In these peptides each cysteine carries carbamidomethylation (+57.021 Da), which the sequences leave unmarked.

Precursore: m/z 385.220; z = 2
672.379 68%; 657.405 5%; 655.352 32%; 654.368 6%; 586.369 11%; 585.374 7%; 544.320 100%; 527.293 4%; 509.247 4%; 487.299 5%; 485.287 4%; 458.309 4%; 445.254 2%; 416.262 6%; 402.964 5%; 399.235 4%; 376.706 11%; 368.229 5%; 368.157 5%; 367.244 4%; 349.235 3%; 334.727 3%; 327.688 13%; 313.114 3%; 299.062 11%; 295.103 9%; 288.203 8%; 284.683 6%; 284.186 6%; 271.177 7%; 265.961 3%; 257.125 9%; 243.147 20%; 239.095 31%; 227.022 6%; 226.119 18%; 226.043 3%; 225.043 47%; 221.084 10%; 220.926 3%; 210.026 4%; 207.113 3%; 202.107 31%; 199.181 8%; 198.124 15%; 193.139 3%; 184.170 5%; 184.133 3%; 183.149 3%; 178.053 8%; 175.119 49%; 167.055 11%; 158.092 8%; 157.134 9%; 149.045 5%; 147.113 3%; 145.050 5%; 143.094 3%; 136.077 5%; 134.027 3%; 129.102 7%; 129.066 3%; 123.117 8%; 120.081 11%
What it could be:
1. PQGAQLR (confidence 0.99)
Calculated monoisotopic mass: 768.4242 Da
Bond coverage: 6 of 6
Measured neutral mass: 768.425 Da
Specificity: one end was not made by the enzyme
Fragment matches: 129.066 = GA internal, 158.092 = y1-NH3, 175.119 = y1, 198.124 = a2, 226.119 = b2, 257.125 = QGA internal, 271.177 = y2-NH3, 288.203 = y2, 376.706 = p-NH3²⁺, 399.235 = y3-NH3, 416.262 = y3, 487.299 = y4, 527.293 = y5-NH3, 544.320 = y5, 655.352 = y6-NH3, 672.379 = y6

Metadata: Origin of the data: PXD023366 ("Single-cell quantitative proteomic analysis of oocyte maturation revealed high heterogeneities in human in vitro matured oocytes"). The sample comes from Homo sapiens. Sample details: material: oocyte (single cell); time: metaphase II; treatment: in vitro maturation. The digest was prepared with trypsin. MS/MS on Q Exactive HF, fragmentation by HCD.